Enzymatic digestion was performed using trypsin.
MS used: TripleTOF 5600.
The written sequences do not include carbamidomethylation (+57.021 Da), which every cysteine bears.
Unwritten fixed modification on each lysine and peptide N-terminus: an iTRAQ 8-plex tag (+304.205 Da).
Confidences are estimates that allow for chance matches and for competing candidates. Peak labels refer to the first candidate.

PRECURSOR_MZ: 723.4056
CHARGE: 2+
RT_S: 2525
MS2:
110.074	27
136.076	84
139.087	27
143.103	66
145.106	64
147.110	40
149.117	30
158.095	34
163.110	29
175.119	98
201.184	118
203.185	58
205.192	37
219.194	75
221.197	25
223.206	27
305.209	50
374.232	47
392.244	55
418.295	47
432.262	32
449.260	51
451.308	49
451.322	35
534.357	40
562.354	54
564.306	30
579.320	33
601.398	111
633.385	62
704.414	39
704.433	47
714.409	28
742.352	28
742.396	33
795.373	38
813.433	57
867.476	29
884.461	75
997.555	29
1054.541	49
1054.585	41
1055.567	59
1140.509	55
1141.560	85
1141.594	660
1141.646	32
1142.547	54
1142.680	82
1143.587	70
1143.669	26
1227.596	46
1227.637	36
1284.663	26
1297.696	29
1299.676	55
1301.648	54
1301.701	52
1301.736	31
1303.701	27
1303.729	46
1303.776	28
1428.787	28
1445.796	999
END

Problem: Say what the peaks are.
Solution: y1+ at 175.119 | y4+ at 432.262 | y5+ at 579.320 | y6+ at 742.396 | y7+ at 813.433 | y8+ at 884.461 | y9+ at 997.555 | y10+ at 1054.585 | b1+ at 392.244 | b2+ at 449.260 | b3+ at 562.354 | b4+ at 633.385 | b5+ at 704.433 | b6+ at 867.476 | y1-NH3+ at 158.095 | a3+ at 534.357 | precursor-H2O++ at 714.409 | imm. Y at 136.076

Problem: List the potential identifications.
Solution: SGLAAYFSLGR [near certain]